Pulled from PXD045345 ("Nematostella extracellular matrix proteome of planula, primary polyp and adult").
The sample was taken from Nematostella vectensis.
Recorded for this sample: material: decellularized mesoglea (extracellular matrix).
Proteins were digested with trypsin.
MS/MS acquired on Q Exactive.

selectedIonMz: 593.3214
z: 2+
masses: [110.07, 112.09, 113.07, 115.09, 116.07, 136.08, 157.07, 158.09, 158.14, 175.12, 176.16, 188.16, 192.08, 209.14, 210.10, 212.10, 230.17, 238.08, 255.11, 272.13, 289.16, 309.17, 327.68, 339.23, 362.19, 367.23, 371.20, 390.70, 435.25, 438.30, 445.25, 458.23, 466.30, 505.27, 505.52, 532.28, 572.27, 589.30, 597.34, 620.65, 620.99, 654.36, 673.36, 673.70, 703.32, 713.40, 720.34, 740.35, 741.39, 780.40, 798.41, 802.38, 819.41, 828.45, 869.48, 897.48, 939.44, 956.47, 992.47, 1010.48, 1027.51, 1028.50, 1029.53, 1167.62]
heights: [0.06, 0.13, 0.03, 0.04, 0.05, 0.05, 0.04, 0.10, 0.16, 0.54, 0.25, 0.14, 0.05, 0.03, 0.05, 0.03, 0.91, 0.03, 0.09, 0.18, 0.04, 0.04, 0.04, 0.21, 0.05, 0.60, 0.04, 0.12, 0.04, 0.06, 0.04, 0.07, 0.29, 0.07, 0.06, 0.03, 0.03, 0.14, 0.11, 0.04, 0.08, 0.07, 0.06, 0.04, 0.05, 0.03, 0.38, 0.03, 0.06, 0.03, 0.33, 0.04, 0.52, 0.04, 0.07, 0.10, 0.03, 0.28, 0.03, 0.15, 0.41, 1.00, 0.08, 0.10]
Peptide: (+229.16)-HVMGSGVNR (confidence 99%)
Modifications: a TMT 6/10/11-plex tag on the N-terminus
Molecular formula: C46[13C]4H85N16[15N]O14S
Precursor mass error: -0.4 ppm
Intensity explained: 59%
Bonds covered: 8 of 8
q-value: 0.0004
Source protein: Calcium-transporting ATPase (NEMVEDRAFT_v1g166010, A7S3H9)
Protein positions: 715-723
Species: Nematostella vectensis
Neutral mass: 1184.628 Da
Residues whose order the peaks leave open: none
Interpreted peaks: 175.12 (y(1)), 289.16 (y(2)), 445.25 (y(4)), 532.28 (y(5)), 589.30 (y(6)), 720.34 (y(7)), 819.41 (y(8)), 367.23 (b(1)), 466.30 (b(2)), 597.34 (b(3)), 654.36 (b(4)), 327.68 (b(4)(2+)), 741.39 (b(5)), 371.20 (b(5)(2+)), 798.41 (b(6)), 897.48 (b(7)), 158.09 (y(1)-NH3), 272.13 (y(2)-NH3), 572.27 (y(6)-NH3), 703.32 (y(7)-NH3), 802.38 (y(8)-NH3), 362.19 (b(5)-H2O(2+)), 780.40 (b(6)-H2O), 390.70 (b(6)-H2O(2+)), 339.23 (a(1)), 438.30 (a(2)), 713.40 (a(5)), 869.48 (a(7)), 110.07 (imm. H), 112.09 (imm. R-NH3), 230.17 (whole tag)